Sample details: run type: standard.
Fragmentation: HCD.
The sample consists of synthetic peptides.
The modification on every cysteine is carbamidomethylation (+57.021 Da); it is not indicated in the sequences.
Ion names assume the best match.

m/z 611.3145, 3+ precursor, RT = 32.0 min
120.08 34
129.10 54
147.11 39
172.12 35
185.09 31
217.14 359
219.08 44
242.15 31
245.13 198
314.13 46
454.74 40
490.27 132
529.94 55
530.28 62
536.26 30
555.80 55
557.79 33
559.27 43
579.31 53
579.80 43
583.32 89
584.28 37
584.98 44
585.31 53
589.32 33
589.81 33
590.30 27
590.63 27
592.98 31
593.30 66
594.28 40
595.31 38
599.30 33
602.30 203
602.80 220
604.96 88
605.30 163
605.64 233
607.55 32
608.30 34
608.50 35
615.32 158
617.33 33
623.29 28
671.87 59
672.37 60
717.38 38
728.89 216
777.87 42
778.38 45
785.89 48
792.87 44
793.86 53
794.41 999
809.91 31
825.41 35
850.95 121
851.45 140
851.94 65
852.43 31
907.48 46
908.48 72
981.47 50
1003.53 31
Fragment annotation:
147.11 → y1 +K
579.80 → y9 2+
615.32 → y10 2+ +A
671.87 → y11 2+ +L
728.89 → y12 2+ +N
794.41 → y13 2+ +M
850.95 → y14 2+ +I
245.13 → b2 +MI
129.10 → y1-H2O
785.89 → y13-NH3 2+
217.14 → a2
605.64 → prec-NH3 3+
242.15 → QL internal
672.37 → y11 2+ M+1
851.45 → y14 2+ M+1
Peptide: MIMNLADYHRQLQAK (confident, 99%)
Backbone bonds with an ion: 7 of 14 | Neutral mass: 1830.922 Da | Order not fixed by the main ion series: D7-A14